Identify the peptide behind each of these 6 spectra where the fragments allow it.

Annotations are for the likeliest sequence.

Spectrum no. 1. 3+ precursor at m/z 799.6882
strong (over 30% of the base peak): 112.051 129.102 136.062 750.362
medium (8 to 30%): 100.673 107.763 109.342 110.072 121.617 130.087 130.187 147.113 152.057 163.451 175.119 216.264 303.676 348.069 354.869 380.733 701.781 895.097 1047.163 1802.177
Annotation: no ion series assigned
Peptide matches: unidentified

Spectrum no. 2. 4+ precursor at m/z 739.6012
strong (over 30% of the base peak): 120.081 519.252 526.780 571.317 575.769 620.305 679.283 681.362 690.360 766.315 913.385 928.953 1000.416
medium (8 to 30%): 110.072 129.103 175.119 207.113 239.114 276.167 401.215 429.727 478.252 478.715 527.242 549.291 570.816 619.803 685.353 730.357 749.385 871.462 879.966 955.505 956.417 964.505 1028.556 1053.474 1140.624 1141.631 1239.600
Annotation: no ion series assigned
Peptide matches: no peptide assigned

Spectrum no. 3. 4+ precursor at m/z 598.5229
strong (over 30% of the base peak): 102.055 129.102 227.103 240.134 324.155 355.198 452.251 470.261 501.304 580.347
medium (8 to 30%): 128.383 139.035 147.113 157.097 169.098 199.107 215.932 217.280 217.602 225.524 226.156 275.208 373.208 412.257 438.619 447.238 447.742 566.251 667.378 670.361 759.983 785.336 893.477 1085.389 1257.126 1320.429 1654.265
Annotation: no ion series assigned
Peptide matches: no reliable match

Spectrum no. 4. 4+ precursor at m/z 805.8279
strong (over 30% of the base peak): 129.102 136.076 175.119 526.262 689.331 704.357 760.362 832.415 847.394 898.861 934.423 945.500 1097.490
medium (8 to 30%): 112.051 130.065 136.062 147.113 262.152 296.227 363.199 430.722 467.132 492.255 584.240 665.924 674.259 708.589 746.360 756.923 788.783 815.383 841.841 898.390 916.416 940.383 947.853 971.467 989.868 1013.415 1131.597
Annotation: no ion series assigned
Peptide matches: unidentified

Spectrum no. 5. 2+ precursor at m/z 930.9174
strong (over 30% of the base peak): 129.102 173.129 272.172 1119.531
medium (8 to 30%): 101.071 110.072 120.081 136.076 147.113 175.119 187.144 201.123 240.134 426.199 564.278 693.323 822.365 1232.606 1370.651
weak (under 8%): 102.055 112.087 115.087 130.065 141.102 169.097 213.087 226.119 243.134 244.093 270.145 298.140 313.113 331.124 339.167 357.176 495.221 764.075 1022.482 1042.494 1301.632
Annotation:
ion	m/z
y1+	175.119
y2+	272.172
y4+	564.278
y5+	693.323
y6+	822.365
y8+	1022.482
y9+	1119.531
y10+	1232.606
b2+	201.123
y11-H3PO4+	1301.632
b3-H2O+	270.145
b4-H2O+	357.176
a2+	173.129
internal LE	243.134
imm(E)	102.055
imm(R-NH3)	112.087
imm(Y)	136.076
Peptide matches: {"TVSSSS(+79.97)LPSLEEYEPR": "tentative", "TVS(+79.97)SSSLPSLEEYEPR": "doubtful", "TVSS(+79.97)SSLPSLEEYEPR": "doubtful", "TVSSS(+79.97)SLPSLEEYEPR": "doubtful"}
The site of the modification is ambiguous.

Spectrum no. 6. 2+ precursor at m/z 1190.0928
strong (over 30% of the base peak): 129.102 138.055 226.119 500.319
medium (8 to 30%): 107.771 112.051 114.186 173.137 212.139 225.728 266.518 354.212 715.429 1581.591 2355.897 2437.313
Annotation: no ion series assigned
Peptide matches: unknown

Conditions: Taxon: Homo sapiens. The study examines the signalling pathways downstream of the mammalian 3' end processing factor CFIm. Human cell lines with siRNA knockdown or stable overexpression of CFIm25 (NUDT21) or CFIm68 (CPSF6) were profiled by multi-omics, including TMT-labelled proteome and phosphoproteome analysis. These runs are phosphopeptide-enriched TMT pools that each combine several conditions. Acquisition was done on Q Exactive HF.